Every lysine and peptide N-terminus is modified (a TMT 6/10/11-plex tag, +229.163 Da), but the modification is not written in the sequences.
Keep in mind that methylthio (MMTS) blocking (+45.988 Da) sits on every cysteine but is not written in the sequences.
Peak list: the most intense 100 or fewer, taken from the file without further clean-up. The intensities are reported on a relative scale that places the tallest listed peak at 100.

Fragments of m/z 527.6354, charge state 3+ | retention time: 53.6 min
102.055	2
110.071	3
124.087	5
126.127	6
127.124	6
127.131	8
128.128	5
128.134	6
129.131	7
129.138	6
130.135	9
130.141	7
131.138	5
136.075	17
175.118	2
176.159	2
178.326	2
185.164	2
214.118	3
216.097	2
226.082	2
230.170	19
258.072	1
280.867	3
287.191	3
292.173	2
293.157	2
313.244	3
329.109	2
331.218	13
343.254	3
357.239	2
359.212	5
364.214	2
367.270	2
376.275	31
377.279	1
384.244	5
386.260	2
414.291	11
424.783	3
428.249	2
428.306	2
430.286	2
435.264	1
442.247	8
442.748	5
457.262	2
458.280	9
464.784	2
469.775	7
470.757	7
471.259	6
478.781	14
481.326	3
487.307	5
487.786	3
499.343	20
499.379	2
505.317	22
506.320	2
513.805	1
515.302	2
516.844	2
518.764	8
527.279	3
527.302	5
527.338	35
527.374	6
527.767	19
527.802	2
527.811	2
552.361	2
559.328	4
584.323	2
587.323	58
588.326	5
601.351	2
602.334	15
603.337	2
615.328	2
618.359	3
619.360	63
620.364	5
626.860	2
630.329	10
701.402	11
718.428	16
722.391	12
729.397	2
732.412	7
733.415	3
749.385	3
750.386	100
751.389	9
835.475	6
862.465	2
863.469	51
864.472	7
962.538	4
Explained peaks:
| m/z | ion |
|---|---|
| 750.386 | b4 |
| 619.360 | y3 |
| 587.323 | b3 |
| 863.469 | b5 |
| 376.275 | y1 |
| 505.317 | y2 |
| 230.170 | whole tag |
| 136.075 | Y immonium |
| 718.428 | y4 |
| 602.334 | y3-NH3 |
| 331.218 | a1 |
| 722.391 | a4 |
| 701.402 | y4-NH3 |
| 751.389 | b4 M+1 |
| 130.135 | reporter |
| 458.280 | b2 |
| 127.131 | reporter |
| 130.141 | reporter |
| 129.131 | reporter |
| 864.472 | b5 M+1 |
| 127.124 | reporter |
| 126.127 | reporter |
| 128.134 | reporter |
| 835.475 | a5 |
| 129.138 | reporter |
| 620.364 | y3 M+1 |
| 359.212 | b1 |
| 588.326 | b3 M+1 |
| 131.138 | reporter |
| 487.307 | y2-H2O |
| 128.128 | reporter |
| 962.538 | b6 |
| 559.328 | a3 |
| 214.118 | int(VN) |
| 102.055 | E immonium |
| 430.286 | a2 |
| 601.351 | y3-H2O |
| 506.320 | y2 M+1 |
| 603.337 | y3-NH3 M+1 |
| 377.279 | y1 M+1 |
Likeliest peptide: Q(deam)VEYLVNEK
Confidence: secure
Modifications: deamidation on Q1
Formula: C66[13C]8H119N13[15N]2O22
Precursor mass error: -1.2 ppm
Share of listed intensity explained: 68%
Bonds covered: 8 of 8
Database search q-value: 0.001
Precursor neutral mass: 1579.884 Da

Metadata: Derived from Mus musculus. Sample conditions: strain: C57BL/6J; material: quadriceps muscle; extract: TiO2 phosphopeptide enrichment (acetyl-lysine flow-through); sex: female; mixed groups: young, aged, aged + Corylin, pooled reference. The digesting enzyme was trypsin. Instrument of acquisition: Orbitrap Fusion Lumos.